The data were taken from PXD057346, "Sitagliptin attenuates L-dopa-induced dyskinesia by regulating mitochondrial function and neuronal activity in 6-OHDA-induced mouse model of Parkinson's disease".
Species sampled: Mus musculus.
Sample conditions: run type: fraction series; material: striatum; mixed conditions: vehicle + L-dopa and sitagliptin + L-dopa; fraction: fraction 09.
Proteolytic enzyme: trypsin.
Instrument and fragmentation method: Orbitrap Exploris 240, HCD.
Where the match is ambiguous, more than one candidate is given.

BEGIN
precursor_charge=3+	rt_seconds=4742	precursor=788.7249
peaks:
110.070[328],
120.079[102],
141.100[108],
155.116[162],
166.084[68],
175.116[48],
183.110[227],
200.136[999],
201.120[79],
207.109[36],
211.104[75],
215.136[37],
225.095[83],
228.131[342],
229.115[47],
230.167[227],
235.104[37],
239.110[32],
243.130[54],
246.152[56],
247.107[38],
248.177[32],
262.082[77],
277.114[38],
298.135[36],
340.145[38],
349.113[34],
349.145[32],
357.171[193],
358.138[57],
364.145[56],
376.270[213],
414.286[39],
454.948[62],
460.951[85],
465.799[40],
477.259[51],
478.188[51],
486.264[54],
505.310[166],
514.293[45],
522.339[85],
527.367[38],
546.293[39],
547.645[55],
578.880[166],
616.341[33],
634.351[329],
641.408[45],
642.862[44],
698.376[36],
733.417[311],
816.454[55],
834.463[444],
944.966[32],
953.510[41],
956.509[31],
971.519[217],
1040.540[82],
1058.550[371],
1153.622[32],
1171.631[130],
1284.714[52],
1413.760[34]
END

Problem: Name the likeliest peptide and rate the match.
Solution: NIEVM[+15.9949]NSFELLSHTVEEK[+229.1629]
Assignment confidence: 99%

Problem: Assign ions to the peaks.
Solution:
ion	m/z
y1 +K[+229.1629]	376.27
y2 +E	505.31
y3 +E	634.35
y4 +V	733.42
y5 +T	834.46
y6 +H	971.52
y6++	486.26
y7 +S	1058.55
y8 +L	1171.63
y9 +L	1284.71
y9++	642.86
y10 +E	1413.76
b2 +NI	228.13
b3 +E	357.17
y3-H2O	616.34
y5-H2O	816.45
y6-H2O	953.51
y6-H2O++	477.26
y7-H2O	1040.54
y8-H2O	1153.62
y10-H2O++	698.38
b2-NH3	211.10
b3-NH3	340.15
a2	200.14
int(LS-H2O)	183.11
int(LS)	201.12
int(SF-CO)	207.11
int(IE-CO)	215.14
int(SH)	225.10
int(EV)	229.12
int(SF)	235.10
int(HT)	239.11
int(IE)	243.13
int(VM[+15.9949])	247.11
int(M[+15.9949]N)	262.08
int(FE)	277.11
int(M[+15.9949]NS)	349.11
int(NSF)	349.15
int(SFE)	364.15
int(NSFE)	478.19
H immonium	110.07
F immonium	120.08
cleaved tag	230.17

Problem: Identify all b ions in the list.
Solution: b2 and b3.